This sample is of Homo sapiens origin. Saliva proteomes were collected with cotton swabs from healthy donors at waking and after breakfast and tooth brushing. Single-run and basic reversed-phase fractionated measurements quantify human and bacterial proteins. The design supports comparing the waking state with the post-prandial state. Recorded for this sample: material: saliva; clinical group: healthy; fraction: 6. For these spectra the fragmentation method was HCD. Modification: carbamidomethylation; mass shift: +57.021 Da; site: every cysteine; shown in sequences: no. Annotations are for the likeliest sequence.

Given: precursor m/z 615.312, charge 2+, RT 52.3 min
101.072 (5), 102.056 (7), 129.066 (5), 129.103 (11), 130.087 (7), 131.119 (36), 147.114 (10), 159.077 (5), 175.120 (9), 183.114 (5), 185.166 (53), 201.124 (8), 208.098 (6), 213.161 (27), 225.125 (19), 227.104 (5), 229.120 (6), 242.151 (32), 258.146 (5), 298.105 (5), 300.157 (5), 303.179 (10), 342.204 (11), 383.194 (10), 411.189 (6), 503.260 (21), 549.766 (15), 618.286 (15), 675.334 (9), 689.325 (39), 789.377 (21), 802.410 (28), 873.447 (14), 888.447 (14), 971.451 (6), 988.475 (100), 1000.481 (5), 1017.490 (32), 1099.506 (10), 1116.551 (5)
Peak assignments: y9 = 988.475, y6 = 689.325, b2 = 242.151, y7 = 802.410, y4 = 503.260, b2-NH3 = 225.125, y5 = 618.286, y10-H2O^2+ = 549.766, y8 = 873.447, y10-NH3 = 1099.506, y2 = 303.179, y1 = 175.120, immonium E = 102.056, y9-NH3 = 971.451, b4-NH3 = 411.189, immonium Q = 101.072, N(deam)AI internal = 300.157
Best hit: LQN(deam)AIADAEQR
Probability correct: 0.99
Next best: -
PTMs: deamidation on N3; Chemical formula: C50H84N16O20; Taxon: Homo sapiens; Residues whose order the peaks leave open: L1-Q2, A8-E9